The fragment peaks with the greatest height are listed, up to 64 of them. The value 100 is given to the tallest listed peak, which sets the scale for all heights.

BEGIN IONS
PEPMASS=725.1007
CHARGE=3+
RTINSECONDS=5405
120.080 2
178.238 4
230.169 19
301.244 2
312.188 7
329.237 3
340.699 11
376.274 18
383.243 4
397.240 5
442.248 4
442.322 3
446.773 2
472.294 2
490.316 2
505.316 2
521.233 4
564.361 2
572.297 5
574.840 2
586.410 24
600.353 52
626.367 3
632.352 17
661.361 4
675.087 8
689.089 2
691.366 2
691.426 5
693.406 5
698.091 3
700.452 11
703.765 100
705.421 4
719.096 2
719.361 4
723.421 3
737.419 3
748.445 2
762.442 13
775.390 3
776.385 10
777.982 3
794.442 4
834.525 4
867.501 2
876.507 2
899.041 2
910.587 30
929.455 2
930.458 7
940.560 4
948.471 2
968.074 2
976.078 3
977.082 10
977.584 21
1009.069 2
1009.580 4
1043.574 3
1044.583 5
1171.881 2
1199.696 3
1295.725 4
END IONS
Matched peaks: y1 at 376.274, y3 at 586.410, y4 at 700.452, y6 at 910.587, y10²⁺ at 777.982, y11²⁺ at 834.525, y12²⁺ at 899.041, b6²⁺ at 574.840, b7²⁺ at 632.352, b9²⁺ at 737.419, b10²⁺ at 794.442, b2-CH4SO at 442.248, b4-CH4SO at 626.367, b7-CH4SO at 1199.696, p-CH4SO³⁺ at 703.765, p-H2O³⁺ at 719.096, tag ion at 230.169
Rank 1: [TMT6plex]-M[Oxidation]EIATK[TMT6plex]DPLNPIK[TMT6plex] - 99%
Molecular formula: C89[13C]12H172N19[15N]3O27S
Monoisotopic mass: 2172.2797 Da
Precursor mass error: +0.3 ppm
Matched intensity: 49%
Backbone bonds with an ion: 8 of 12
Source protein: inorganic diphosphatase (PPA1, A0ABI7YW96)
Taxon: Felis catus
Neutral mass: 2172.280 Da
Residues whose order the peaks leave open: A4-K6, P8-L9, P11-I12

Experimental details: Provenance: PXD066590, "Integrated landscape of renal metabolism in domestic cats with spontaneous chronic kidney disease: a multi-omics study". The origin of the sample is Felis catus. Conditions of this sample: material: kidney cortex. The protease used was trypsin. Spectrometer: Orbitrap Fusion Lumos.